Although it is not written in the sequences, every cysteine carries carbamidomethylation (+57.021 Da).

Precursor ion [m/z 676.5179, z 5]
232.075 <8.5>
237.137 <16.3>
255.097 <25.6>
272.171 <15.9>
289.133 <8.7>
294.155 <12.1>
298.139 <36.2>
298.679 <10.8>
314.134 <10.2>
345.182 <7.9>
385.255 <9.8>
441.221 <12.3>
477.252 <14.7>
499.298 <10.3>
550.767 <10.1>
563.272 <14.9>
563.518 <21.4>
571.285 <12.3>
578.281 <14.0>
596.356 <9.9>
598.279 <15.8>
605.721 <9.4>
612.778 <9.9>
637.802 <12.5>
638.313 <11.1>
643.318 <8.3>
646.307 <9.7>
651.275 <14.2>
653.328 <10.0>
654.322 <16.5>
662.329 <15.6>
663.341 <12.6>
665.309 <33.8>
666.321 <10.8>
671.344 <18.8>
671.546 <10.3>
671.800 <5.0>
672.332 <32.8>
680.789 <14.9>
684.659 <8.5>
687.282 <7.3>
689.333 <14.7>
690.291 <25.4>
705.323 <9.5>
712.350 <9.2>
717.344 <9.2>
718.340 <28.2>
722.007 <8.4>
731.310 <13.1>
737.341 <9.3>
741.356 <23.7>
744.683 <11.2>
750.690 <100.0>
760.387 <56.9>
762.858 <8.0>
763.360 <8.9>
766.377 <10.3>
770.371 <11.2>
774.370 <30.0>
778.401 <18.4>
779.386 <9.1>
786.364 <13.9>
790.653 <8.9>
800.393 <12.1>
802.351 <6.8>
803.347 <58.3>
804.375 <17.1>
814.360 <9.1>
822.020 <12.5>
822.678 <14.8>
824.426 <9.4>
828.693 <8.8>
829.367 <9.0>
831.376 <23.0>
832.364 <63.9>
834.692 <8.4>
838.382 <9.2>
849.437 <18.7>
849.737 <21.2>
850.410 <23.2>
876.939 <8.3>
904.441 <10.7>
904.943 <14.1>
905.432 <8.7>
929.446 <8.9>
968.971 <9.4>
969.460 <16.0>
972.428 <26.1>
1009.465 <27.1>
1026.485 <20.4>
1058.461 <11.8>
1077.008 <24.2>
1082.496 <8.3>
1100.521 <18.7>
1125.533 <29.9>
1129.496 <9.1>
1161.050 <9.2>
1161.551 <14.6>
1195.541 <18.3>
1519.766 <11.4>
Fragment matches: 441.221 is y3 +HER, 578.281 is y4 +H, 665.309 is y5 +S, 778.401 is y6 +L, 849.437 is y7 +A, 1009.465 is y8 +C, 1195.541 is y9 +W, 598.279 is y9++, 662.329 is y10++ +K, 1519.766 is y12 +PV, 760.387 is y12++, 824.426 is y13++ +K, 904.441 is y14++ +C, 968.971 is y15++ +E, 1026.485 is y16++ +D, 684.659 is y16+++, 1077.008 is y17++ +T, 718.340 is y17+++, 1125.533 is y18++ +P, 750.690 is y18+++, 1161.050 is y19++ +A, 774.370 is y19+++, 849.737 is y21+++ +PE, 571.285 is b5, 672.332 is b6 +T, 832.364 is b7 +C, 1058.461 is b9 +PE, 1129.496 is b10 +A, 654.322 is b6-H2O, 814.360 is b7-H2O, 804.375 is a7, 232.075 is int CA, 289.133 is int CK, 298.139 is int PEA, 314.134 is int PTD, 731.310 is int PTDECK, 904.943 is y14++ 13C, 1161.551 is y19++ 13C
Likeliest peptide: N(+0.98)LREGTCPEAPTDECKPVKWCALSHHER
Probability correct: 90%
Mods: deamidation on N1; Elemental formula: C141H220N44O47S3; Explained intensity: 50%; Bonds covered: 19 of 27; Protein: Serotransferrin (TF, P02787); Protein's organism: Homo sapiens; Observed mass: 3377.553 Da; Order not shown by the fragments: N1-G5, P8-E9, P17-V18, H26-R28

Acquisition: Organism of origin: Homo sapiens. The sample: strain: primary adipose-derived stem cells; medium: StemPro E8 serum- and albumin-free medium; time: 24 h preconditioning; method: nanoUPLC C18 reversed phase, Q Exactive Plus, positive mode, label-free. Proteins were digested with trypsin. Method used for fragmentation: HCD.